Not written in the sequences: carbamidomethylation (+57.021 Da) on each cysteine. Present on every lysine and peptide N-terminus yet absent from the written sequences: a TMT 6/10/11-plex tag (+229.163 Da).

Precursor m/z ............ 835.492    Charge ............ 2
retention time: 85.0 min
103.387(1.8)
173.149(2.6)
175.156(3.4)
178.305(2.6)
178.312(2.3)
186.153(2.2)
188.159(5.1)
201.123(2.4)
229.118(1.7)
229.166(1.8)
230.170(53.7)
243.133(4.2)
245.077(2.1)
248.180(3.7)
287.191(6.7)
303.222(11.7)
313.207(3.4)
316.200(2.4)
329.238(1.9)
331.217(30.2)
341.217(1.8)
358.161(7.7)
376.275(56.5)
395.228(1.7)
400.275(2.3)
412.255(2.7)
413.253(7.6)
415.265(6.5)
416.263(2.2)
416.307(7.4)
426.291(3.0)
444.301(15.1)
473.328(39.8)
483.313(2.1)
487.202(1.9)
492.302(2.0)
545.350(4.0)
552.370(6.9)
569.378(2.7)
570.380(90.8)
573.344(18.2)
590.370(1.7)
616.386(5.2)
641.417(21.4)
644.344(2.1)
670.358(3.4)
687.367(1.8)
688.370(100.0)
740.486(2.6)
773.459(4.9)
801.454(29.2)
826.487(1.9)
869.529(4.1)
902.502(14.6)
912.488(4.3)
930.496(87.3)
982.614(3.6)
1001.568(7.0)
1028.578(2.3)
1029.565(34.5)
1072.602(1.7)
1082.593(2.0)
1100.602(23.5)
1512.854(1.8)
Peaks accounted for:
- y1 +K, 376.28
- y2 +P, 473.33
- y3 +P, 570.38
- y4 +A, 641.42
- y5 +V, 740.49
- y6 +E, 869.53
- y7 +I, 982.61
- b1 +T, 331.22
- b2 +I, 444.30
- b3 +E, 573.34
- b4 +D, 688.37
- b5 +I, 801.45
- b6 +E, 930.50
- b7 +V, 1029.57
- b8 +A, 1100.60
- y3-H2O, 552.37
- b2-H2O, 426.29
- b4-H2O, 670.36
- b6-H2O, 912.49
- b8-H2O, 1082.59
- a1, 303.22
- a2, 416.31
- a3, 545.35
- a5, 773.46
- a6, 902.50
- a7, 1001.57
- a8, 1072.60
- p-H2O++, 826.49
- internal DI-CO, 201.12
- internal DI, 229.12
- internal IE, 243.13
- internal ED, 245.08
- internal IED, 358.16
- internal EDIE, 487.20
- intact tag, 230.17
Peptide candidates: {"TIEDIEVAPPK": "99%"}
Formula: C70[13C]8H130N14[15N]2O23; Calculated monoisotopic mass: 1668.9704 Da; Explained intensity: 89%; Bonds covered: 10 of 10

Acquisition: Sample origin: Mus musculus. Recorded for this sample: material: jejunal tissue. Cleaved with trypsin. How were the spectra acquired? On Orbitrap Fusion Lumos, using HCD.